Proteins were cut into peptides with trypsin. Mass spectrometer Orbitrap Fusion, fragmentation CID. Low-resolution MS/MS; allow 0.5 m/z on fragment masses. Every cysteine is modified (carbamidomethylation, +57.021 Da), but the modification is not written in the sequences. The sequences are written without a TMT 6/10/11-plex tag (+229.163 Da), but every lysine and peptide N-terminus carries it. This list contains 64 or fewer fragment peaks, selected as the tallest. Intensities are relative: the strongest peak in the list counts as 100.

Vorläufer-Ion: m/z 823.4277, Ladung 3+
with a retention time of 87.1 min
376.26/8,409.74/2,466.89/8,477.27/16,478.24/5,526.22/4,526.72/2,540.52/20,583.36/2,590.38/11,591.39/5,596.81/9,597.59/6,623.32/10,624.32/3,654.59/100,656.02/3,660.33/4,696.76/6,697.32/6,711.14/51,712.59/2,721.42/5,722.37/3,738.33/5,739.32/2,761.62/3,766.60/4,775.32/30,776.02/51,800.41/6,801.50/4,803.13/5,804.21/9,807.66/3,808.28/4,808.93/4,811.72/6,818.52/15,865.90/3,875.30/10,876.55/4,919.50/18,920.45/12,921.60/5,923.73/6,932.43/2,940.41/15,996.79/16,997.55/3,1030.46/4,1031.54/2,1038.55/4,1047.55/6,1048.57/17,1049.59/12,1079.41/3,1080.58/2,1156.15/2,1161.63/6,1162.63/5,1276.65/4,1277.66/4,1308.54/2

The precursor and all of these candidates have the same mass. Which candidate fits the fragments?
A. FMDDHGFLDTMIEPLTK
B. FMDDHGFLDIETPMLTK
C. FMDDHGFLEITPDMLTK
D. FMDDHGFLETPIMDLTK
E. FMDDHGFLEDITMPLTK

Choose B, FMDDHGFLDIETPMLTK. Matched b and y ions by option: 18 for A, 25 for B, 17 for C, 16 for D and 20 for E.

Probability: 99%
Assignments: 376.26 (y(1)) | 409.74 (y(5)++) | 466.89 (b(6)++) | 477.27 (y(2)) | 478.24 (y(2) iso1) | 540.52 (b(7)++) | 590.38 (y(3)) | 591.39 (y(3) iso1) | 596.81 (b(8)++) | 623.32 (b(3)) | 624.32 (b(3) iso1) | 654.59 (b(9)++ or y(15)+++) | 711.14 (b(10)++) | 721.42 (y(4)) | 722.37 (y(4) iso1) | 738.33 (b(4)) | 739.32 (b(4) iso1) | 775.32 (b(11)++) | 818.52 (y(5)) | 875.30 (b(5)) | 919.50 (y(6)) | 920.45 (y(6) iso1) | 932.43 (b(6)) | 940.41 (b(14)++) | 996.79 (b(15)++) | 1048.57 (y(7)) | 1049.59 (y(7) iso1) | 1079.41 (b(7)) | 1080.58 (b(7) iso1) | 1161.63 (y(8)) | 1162.63 (y(8) iso1) | 1276.65 (y(9))